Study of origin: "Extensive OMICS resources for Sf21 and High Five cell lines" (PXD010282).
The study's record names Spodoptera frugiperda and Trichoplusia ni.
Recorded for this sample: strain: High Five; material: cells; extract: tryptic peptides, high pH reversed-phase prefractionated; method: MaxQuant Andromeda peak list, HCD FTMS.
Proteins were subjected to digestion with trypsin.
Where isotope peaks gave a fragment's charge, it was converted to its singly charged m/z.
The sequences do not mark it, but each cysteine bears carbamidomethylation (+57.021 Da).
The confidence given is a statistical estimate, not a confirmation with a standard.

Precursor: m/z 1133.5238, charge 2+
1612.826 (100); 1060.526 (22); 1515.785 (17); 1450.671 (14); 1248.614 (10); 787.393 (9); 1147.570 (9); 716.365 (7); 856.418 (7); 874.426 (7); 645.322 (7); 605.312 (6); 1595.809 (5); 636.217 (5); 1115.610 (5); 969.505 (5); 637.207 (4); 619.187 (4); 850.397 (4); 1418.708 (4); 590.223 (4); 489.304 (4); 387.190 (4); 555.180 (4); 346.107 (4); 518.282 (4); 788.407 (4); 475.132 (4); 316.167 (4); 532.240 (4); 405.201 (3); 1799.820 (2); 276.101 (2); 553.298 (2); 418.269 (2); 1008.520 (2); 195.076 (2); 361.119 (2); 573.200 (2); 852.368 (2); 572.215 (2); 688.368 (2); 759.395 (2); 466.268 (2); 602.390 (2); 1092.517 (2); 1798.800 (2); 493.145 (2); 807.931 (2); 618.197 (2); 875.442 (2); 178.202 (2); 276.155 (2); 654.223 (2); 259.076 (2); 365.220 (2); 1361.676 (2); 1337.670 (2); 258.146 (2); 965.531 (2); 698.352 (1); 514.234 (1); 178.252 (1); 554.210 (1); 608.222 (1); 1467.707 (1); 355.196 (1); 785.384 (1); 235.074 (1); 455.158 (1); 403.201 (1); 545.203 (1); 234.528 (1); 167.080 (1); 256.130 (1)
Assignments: 276.16 is y2, 405.20 is y3, 518.28 is y4, 605.31 is y5, 850.40 is y7, 1060.53 is y9, 1147.57 is y10, 1248.61 is y11, 1418.71 is y13, 1515.79 is y14, 1612.83 is y15, 276.10 is b2, 654.22 is b6, 258.15 is y2-18, 387.19 is y3-18, 1595.81 is y15-17, 259.08 is b2-17, 346.11 is b3-17, 493.15 is b4-17, 590.22 is b6-64, 636.22 is b6-18, 235.07 is internal-M(ox)S, 365.22 is internal-PPGL, 466.27 is internal-PPGLT, 553.30 is internal-PPGLTS
Rank 1: QM(ox)SM(ox)GSPPGLTSPLNMSIEEK, 99%
Molecular formula: C93H156N24O35S3
Monoisotopic mass: 2265.0327 Da
Precursor error: +0.2 ppm
Precursor neutral mass: 2265.033 Da